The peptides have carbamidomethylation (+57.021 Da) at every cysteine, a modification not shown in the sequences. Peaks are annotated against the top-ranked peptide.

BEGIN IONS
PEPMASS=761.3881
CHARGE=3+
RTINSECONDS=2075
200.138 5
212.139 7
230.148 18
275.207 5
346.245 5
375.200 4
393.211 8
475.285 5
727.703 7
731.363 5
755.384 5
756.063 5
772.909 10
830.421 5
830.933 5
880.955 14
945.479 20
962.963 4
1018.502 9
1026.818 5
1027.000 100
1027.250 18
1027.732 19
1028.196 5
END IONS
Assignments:
mz,ion
275.207,y2
346.245,y3
475.285,y4
772.909,y13++
830.421,y14++
880.955,y15++
945.479,y16++
1027.000,y17++
727.703,y18+++
230.148,b2
393.211,b3
1018.502,y17-NH3++
212.139,b2-H2O
375.200,b3-H2O
755.384,precursor-H2O+++
200.138,int. AK
Call: TKYETDAIQRTEELEEAKK (90%)
Modifications: none; Precursor error: -0.6 ppm; Cleavages seen: 9 of 18; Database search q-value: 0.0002; Measured neutral mass: 2281.142 Da; Residues the ladder does not order: A7-E15

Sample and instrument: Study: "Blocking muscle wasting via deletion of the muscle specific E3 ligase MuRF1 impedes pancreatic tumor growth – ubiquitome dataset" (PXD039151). Derived from Mus musculus. Sample details: material: tibialis anterior muscle (pooled); extract: diGly (K-ε-GG) ubiquitin remnant peptide enrichment. Digestion enzyme: trypsin. Spectra were acquired by HCD fragmentation; the instrument was Orbitrap Fusion Lumos.